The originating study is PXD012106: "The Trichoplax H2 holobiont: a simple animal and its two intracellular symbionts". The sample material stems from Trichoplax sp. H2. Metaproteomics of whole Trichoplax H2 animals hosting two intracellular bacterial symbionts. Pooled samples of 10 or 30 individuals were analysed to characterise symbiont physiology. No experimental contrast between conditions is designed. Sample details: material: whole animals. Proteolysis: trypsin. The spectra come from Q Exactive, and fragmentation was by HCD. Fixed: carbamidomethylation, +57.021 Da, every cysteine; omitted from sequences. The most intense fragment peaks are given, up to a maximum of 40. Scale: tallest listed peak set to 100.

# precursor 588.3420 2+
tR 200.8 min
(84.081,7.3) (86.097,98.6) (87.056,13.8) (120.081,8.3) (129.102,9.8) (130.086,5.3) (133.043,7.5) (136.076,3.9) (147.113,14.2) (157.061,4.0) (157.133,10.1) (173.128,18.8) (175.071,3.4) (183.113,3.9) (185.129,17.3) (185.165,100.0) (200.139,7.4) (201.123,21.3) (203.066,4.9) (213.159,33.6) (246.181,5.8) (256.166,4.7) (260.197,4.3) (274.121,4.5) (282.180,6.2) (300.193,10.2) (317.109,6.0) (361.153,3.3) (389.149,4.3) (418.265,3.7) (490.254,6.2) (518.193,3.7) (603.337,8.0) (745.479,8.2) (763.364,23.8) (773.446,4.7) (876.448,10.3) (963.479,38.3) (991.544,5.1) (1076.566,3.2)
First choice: IAAFNIQTLGK
Match probability: 98%
Elemental formula: C54H90N14O15; Calculated monoisotopic mass: 1174.6710 Da; Precursor mass error: -1.3 ppm; Explained intensity: 38%; Bonds covered: 5 of 10; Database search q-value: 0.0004; From protein: Deoxyribonuclease (TRIADDRAFT_25440, B3RWZ1); Measured neutral mass: 1174.669 Da; Order not shown by the fragments: I1-A2, N5-Q7, T8-G10
Fragment annotation: 84.08 (immonium K-NH3) | 86.10 (immonium L/I) | 87.06 (immonium N) | 120.08 (immonium F) | 129.10 (y1-H2O) | 130.09 (y1-NH3) | 147.11 (y1) | 157.13 (a2) | 185.13 (b2) | 256.17 (b3) | 300.19 (y3-NH3) | 418.27 (y4) | 773.45 (y7) | 991.54 (y9)
Probable second peptide in the scan: VLSLCLDEVK/2 at m/z 588.32, with 213.16 (b2) | 246.18 (y2) | 490.25 (y4) | 603.34 (y5) | 763.36 (y6) | 876.45 (y7) | 963.48 (y8) | 1076.57 (y9)